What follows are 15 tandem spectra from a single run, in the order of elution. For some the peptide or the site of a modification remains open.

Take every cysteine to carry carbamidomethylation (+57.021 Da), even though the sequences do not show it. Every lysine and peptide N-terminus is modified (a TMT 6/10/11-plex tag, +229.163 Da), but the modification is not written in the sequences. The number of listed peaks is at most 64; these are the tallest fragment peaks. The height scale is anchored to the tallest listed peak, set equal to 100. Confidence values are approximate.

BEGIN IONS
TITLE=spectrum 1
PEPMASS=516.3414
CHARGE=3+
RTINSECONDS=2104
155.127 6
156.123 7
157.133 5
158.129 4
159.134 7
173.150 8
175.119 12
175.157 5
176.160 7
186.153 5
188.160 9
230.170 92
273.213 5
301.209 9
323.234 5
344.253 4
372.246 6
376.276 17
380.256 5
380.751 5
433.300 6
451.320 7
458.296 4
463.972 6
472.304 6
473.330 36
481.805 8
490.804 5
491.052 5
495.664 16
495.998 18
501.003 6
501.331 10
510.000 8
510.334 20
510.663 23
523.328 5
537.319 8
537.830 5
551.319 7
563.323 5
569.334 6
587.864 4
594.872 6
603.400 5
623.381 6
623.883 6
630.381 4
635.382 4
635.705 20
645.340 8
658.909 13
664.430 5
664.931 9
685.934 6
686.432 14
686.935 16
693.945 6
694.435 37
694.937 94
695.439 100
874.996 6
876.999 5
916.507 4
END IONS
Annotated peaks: y1 at 376.276; y2 at 433.300; y4 at 603.400; y5²⁺ at 380.256; b4²⁺ at 472.304; prec-H2O³⁺ at 510.000; prec-NH3³⁺ at 510.334; intact tag at 230.170
Best candidate: EKARGLGK with an M+1 precursor
P(correct): 65%

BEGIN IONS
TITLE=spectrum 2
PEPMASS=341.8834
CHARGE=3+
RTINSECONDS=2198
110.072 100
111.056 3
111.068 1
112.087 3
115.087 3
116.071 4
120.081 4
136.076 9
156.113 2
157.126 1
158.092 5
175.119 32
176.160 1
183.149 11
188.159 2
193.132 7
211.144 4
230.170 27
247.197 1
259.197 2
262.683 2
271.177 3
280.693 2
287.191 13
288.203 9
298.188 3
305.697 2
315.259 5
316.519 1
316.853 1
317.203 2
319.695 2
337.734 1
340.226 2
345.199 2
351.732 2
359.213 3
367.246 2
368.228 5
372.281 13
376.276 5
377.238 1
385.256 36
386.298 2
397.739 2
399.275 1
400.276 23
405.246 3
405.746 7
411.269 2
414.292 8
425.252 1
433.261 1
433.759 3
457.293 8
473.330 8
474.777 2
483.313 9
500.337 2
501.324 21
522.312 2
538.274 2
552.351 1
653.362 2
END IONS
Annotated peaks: y1 at 175.119; y2 at 288.203; y3 at 385.256; y3²⁺ at 193.132; y4 at 522.312; b1 at 287.191; b2 at 400.276; b3 at 501.324; b4²⁺ at 319.695; y1-NH3 at 158.092; y2-NH3 at 271.177; y3-H2O at 367.246; b3-H2O at 483.313; b5-H2O²⁺ at 359.213; a1 at 259.197; a2 at 372.281; a3 at 473.330; internal-PI-CO at 183.149; internal-PI at 211.144; immonium H at 110.072; immonium R-NH3 at 112.087; intact tag at 230.170
Best candidate: GLTHPIR with an M+1 precursor
P(correct): 99%
Matched intensity: 74%
Protein match: Glutathione S-transferase Mu 1 (Gstm1, P10649)
Residues the ladder does not order: none

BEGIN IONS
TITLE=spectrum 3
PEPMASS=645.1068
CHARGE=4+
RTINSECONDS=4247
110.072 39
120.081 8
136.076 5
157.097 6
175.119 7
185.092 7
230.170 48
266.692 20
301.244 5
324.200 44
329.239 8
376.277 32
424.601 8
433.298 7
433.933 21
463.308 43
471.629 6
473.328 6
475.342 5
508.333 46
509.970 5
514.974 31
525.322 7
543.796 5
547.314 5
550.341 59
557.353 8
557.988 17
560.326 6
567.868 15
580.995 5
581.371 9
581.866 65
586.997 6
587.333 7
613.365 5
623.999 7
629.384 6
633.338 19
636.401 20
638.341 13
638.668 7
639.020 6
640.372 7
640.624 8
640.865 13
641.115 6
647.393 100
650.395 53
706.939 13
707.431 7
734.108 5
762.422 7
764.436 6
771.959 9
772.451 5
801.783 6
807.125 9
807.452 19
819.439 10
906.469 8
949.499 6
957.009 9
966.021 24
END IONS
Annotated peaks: no ion series assigned
Best candidate: unassigned

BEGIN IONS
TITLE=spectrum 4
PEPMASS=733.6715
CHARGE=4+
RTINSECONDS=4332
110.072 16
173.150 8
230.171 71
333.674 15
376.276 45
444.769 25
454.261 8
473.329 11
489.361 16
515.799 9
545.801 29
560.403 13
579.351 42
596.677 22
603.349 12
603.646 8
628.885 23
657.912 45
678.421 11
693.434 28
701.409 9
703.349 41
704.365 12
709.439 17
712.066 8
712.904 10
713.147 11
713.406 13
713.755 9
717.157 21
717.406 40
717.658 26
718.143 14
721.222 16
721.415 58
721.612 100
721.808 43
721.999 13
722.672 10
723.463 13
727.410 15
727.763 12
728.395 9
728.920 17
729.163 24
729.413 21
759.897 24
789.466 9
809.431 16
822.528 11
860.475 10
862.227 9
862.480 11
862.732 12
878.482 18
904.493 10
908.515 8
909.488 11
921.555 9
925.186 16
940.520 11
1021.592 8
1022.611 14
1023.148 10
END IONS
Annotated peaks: y1 at 376.276; y5 at 789.466; y8²⁺ at 657.912; b3²⁺ at 444.769; b5²⁺ at 545.801; b8²⁺ at 703.349; b9²⁺ at 759.897; b10²⁺ at 809.431; prec-H2O⁴⁺ at 729.163; prec-NH3⁴⁺ at 729.413; intact tag at 230.171
Best candidate: WKN[+0.9840]SDEADLVPAKEANVK
P(correct): 80%

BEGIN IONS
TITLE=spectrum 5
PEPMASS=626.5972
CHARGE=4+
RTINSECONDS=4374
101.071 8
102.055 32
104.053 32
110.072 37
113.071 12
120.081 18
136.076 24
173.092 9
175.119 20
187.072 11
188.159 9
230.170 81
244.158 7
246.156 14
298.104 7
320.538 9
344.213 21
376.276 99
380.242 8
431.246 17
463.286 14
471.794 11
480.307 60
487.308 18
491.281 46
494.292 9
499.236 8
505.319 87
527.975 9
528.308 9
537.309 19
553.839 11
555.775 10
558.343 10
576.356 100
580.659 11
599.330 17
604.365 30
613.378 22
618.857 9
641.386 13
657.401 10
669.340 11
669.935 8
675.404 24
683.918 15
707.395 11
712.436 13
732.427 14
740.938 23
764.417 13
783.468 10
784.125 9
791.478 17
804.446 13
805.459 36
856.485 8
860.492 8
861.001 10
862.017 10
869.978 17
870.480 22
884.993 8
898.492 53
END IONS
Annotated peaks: y1 at 376.276; y2 at 505.319; y3 at 576.356; y4 at 707.395; y5 at 764.417; b4²⁺ at 480.307; b4³⁺ at 320.538; b5²⁺ at 553.839; b7²⁺ at 683.918; b9²⁺ at 740.938; b9³⁺ at 494.292; b10²⁺ at 805.459; b10³⁺ at 537.309; b11²⁺ at 869.978; b12²⁺ at 898.492; b12³⁺ at 599.330; y2-H2O at 487.308; y2-H2O²⁺ at 244.158; y3-H2O at 558.343; b4-NH3²⁺ at 471.794; b6-NH3²⁺ at 618.857; b7-NH3²⁺ at 675.404; b9-NH3²⁺ at 732.427; internal-GE at 187.072; immonium E at 102.055; immonium M at 104.053; immonium F at 120.081; intact tag at 230.170; b11²⁺ M+1 at 870.480
Best candidate: RKTDFFIGGEEGMAEK with an M+1 precursor
P(correct): 99%
Matched intensity: 64%
Protein match: Nuclear migration protein nudC (Nudc, O35685)
Residues the ladder does not order: R1-D4, F6-I7

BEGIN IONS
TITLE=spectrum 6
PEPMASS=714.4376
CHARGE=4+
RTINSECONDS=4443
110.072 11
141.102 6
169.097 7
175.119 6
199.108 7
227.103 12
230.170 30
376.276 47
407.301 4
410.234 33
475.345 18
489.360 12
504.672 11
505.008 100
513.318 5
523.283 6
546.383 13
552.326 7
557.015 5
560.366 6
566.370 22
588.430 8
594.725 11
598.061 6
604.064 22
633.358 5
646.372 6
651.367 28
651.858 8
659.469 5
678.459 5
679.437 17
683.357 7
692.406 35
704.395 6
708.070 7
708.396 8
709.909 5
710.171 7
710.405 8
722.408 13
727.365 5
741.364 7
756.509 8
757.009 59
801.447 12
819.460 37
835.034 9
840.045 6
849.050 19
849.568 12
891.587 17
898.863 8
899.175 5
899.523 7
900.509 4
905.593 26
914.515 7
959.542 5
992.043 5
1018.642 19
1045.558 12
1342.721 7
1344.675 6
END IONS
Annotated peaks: no ion series assigned
Best candidate: unidentified

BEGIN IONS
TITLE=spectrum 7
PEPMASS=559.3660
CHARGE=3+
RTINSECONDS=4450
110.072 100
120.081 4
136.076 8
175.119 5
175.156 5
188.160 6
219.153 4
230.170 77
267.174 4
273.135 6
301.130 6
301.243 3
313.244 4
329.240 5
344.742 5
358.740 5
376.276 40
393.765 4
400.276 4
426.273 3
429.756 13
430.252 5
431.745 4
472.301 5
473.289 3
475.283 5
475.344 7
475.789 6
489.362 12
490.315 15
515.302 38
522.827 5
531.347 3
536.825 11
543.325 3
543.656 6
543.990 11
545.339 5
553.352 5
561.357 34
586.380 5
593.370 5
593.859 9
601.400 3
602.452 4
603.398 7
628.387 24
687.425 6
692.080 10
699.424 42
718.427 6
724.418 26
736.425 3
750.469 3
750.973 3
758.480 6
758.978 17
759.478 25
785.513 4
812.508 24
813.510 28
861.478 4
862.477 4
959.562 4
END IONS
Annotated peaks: y1 at 376.276; y2 at 489.362; y3 at 602.452; b2²⁺ at 358.740; b4²⁺ at 472.301; b5²⁺ at 536.825; b6²⁺ at 593.370; intact tag at 230.170
Best candidate: KELNEILK with an M+2 precursor
P(correct): 35%
Other possibilities: EKINELLK with an M+2 precursor (30%)

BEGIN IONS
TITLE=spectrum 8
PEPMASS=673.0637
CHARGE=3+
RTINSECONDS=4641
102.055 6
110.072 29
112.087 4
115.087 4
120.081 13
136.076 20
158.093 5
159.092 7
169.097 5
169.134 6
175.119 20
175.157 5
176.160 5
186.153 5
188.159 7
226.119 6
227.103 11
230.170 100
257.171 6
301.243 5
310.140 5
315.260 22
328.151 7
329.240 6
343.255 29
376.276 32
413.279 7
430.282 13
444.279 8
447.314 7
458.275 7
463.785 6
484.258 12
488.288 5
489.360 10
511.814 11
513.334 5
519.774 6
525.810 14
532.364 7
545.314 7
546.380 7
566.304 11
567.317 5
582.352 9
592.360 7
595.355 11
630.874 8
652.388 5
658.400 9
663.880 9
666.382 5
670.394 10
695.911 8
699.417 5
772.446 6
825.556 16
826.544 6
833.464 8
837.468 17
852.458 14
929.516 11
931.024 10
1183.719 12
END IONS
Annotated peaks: y1 at 175.119; y5 at 825.556; y5²⁺ at 413.279; y8 at 1183.719; y8²⁺ at 592.360; y12²⁺ at 837.468; b1 at 343.255; b4 at 670.394; b5 at 833.464; y1-NH3 at 158.093; b4-H2O at 652.388; a1 at 315.260; internal-PET-H2O at 310.140; internal-PET at 328.151; immonium E at 102.055; immonium R-NH3 at 112.087; immonium F at 120.081; immonium Y at 136.076; intact tag at 230.170
Best candidate: IPETYPFNPPKVR with an M+1 precursor
P(correct): 60%

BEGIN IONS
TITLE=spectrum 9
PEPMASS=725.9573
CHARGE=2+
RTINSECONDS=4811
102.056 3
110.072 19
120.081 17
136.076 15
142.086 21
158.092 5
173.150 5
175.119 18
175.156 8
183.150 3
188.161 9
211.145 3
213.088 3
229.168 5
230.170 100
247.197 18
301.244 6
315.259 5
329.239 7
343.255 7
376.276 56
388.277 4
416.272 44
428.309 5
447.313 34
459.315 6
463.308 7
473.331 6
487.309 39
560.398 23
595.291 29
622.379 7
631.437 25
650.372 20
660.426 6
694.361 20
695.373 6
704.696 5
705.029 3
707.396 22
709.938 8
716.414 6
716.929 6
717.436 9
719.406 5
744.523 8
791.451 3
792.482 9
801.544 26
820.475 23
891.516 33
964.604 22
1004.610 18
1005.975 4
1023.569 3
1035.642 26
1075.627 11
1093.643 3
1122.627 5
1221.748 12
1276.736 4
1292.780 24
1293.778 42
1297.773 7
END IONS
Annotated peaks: y1 at 376.276; y2 at 447.313; y3 at 560.398; y4 at 631.437; y6 at 801.544; y8 at 1035.642; b1 at 329.239; b2 at 416.272; b4 at 650.372; b6 at 820.475; b7 at 891.516; a1 at 301.244; a2 at 388.277; a4 at 622.379; a6 at 792.482; immonium Y at 136.076; intact tag at 230.170
Best candidate: VSYAIGALAK
P(correct): 45%
Other possibilities: VSYAGIALAK (35%); VSAYIGALAK (20%)

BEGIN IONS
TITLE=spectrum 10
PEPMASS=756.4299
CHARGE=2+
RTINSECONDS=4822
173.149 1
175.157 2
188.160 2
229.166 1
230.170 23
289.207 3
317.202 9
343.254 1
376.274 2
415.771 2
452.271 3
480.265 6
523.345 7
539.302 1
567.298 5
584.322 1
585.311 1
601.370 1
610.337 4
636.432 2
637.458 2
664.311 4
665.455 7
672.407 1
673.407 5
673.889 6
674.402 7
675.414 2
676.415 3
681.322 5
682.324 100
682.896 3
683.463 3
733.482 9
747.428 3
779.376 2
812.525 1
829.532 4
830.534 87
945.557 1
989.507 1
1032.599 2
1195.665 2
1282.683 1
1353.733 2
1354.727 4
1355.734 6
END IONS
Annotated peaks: y2 at 523.345; y3 at 636.432; y4 at 733.482; y5 at 830.534; y5²⁺ at 415.771; y6 at 945.557; y7 at 1032.599; y8 at 1195.665; b1 at 317.202; b2 at 480.265; b3 at 567.298; b4 at 682.324; b5 at 779.376; b7 at 989.507; b8²⁺ at 673.889; b4-H2O at 664.311; a1 at 289.207; a2 at 452.271; a3 at 539.302; prec-H2O²⁺ at 747.428; internal-PPLK at 665.455; intact tag at 230.170
Best candidate: SYSDPPLKF
P(correct): 99%
Matched intensity: 81%
Protein match: Heterogeneous nuclear ribonucleoprotein F (Hnrnpf, Q9Z2X1)
Termini: one end was not made by the enzyme
Residues the ladder does not order: none

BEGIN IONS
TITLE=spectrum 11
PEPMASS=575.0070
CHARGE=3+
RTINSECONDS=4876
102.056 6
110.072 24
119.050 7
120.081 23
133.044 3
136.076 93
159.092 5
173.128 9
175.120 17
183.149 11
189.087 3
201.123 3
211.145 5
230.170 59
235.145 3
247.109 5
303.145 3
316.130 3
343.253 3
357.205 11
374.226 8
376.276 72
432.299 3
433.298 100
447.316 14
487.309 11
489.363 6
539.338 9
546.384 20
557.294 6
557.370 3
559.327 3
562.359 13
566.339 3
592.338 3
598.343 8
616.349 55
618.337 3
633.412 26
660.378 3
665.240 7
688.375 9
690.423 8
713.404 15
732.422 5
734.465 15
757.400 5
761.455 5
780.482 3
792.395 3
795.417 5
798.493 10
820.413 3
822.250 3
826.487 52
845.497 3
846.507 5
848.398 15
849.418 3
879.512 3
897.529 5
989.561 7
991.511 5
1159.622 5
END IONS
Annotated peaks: no ion series assigned
Best candidate: none found

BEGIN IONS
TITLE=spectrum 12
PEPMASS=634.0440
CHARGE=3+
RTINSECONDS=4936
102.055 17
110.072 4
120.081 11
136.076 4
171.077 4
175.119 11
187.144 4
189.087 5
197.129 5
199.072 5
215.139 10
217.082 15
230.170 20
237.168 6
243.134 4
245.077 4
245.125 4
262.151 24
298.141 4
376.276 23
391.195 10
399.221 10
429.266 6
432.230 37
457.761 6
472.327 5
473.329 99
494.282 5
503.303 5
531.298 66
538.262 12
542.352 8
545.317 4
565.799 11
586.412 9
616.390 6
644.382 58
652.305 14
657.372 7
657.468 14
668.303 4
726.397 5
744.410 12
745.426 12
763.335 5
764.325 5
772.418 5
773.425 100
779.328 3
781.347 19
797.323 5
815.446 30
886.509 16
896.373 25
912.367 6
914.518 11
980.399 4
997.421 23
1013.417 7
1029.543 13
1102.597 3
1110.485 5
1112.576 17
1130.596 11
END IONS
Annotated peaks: y1 at 376.276; y2 at 473.329; y2²⁺ at 237.168; y3 at 586.412; b2 at 429.266; b3 at 542.352; b4 at 657.372; b5 at 744.410; b6 at 815.446; b7 at 914.518; b8 at 1029.543; b9 at 1130.596; b5-H2O at 726.397; b9-H2O at 1112.576; a9 at 1102.597; intact tag at 230.170
Best candidate: AQLN[+0.9840]SAVDTIALPK
P(correct): 99%
Matched intensity: 30%
Protein match: Mast cell protease 8 (Mcpt8, P43430)
Residues the ladder does not order: A1-Q2, I10-A11

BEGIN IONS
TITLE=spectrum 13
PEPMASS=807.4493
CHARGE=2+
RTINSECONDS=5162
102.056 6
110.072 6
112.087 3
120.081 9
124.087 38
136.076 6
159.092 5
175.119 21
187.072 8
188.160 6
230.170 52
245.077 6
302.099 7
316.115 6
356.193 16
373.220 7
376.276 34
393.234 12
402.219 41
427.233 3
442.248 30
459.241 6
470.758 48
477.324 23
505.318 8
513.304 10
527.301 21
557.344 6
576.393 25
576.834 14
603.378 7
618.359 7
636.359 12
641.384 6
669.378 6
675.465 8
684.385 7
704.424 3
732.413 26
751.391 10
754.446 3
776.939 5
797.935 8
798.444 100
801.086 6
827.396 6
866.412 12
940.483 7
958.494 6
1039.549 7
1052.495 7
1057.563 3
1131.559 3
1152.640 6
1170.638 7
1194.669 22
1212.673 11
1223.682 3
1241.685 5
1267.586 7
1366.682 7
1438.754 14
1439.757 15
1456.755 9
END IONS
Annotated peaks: y1 at 175.119; y3 at 373.220; y5 at 557.344; y11 at 1212.673; b2 at 402.219; b3 at 459.241; b7 at 958.494; b8 at 1057.563; b9 at 1170.638; b10 at 1241.685; b12 at 1439.757; y3-NH3 at 356.193; y4-NH3 at 427.233; y9-NH3²⁺ at 513.304; y11-H2O at 1194.669; b6-H2O at 827.396; b7-H2O at 940.483; b8-H2O at 1039.549; b9-H2O at 1152.640; b10-H2O at 1223.682; prec-H2O²⁺ at 798.444; immonium R-NH3 at 112.087; intact tag at 230.170
Best candidate: GDGP[+15.9949]ICLVLAPTR
P(correct): 40%

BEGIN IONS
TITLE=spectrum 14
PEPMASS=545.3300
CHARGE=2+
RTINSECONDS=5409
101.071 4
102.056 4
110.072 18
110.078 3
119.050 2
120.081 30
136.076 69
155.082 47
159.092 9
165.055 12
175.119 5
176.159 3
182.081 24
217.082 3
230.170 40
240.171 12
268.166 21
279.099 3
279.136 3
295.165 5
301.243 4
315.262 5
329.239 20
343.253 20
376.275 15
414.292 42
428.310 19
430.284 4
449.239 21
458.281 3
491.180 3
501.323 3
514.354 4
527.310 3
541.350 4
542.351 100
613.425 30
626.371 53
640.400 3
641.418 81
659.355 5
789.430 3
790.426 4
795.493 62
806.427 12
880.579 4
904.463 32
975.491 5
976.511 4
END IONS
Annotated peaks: y1 at 182.081; y2 at 295.165; y4 at 449.239; b1 at 329.239; b2 at 428.310; b3 at 542.351; b4 at 641.418; b6 at 795.493; a1 at 301.243; a3 at 514.354; a4 at 613.425; internal-PG at 155.082; internal-PGL at 268.166; immonium Y at 136.076; intact tag at 230.170
Best candidate: VVNVPGLY
P(correct): 99%
Matched intensity: 62%
Protein match: NADPH:adrenodoxin oxidoreductase, mitochondrial (Fdxr, Q61578)
Termini: one end was not made by the enzyme
Residues the ladder does not order: P5-G6

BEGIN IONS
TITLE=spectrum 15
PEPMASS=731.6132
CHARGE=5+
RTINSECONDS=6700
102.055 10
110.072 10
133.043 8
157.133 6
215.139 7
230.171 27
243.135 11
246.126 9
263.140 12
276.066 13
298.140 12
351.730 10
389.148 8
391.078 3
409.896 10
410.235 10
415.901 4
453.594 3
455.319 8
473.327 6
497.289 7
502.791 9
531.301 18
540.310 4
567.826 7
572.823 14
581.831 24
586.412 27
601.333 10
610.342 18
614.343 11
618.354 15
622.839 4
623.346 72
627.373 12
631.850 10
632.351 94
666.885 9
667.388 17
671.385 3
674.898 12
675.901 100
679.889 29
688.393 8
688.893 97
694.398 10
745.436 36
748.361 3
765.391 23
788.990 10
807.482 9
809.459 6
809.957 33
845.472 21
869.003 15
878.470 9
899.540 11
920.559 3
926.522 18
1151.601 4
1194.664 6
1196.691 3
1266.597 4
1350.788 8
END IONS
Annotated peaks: y3 at 586.412; y6 at 899.540; y9²⁺ at 627.373; y10 at 1350.788; y10²⁺ at 675.901; y12²⁺ at 788.990; y13²⁺ at 869.003; y14²⁺ at 926.522; b2²⁺ at 351.730; b6²⁺ at 502.791; b7²⁺ at 531.301; b8²⁺ at 581.831; b9²⁺ at 632.351; b10²⁺ at 688.893; b11²⁺ at 745.436; b12²⁺ at 809.957; b13²⁺ at 845.472; y10-H2O²⁺ at 666.885; y10-NH3²⁺ at 667.388; b8-H2O²⁺ at 572.823; b9-H2O²⁺ at 623.346; b10-H2O²⁺ at 679.889; internal-TL at 215.139; internal-LE at 243.135; internal-DC at 276.066; internal-LDC at 389.148; internal-KP at 455.319; immonium E at 102.055; immonium C(cam) at 133.043; intact tag at 230.171
Best candidate: KDGSASGTTLLEALDCILPPTRPTDKPL
P(correct): 99%
Matched intensity: 74%
Protein match: Elongation factor 1-alpha 1 (Eef1a1, P10126)
Termini: one end was not made by the enzyme
Residues the ladder does not order: K1-D2, G3-S6, P20-R22, P23-D25, K26-L28

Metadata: Species of origin: Mus musculus. The sample: material: bone marrow myeloid progenitor cells (Lineage- Sca1- Kit+); genotypes mixed: control (Elp3 floxed) and Elp3-deficient (Elp3 floxed vav-iCre), 3 each. Peptides were produced with trypsin as the protease. The instrument in this experiment was Q Exactive.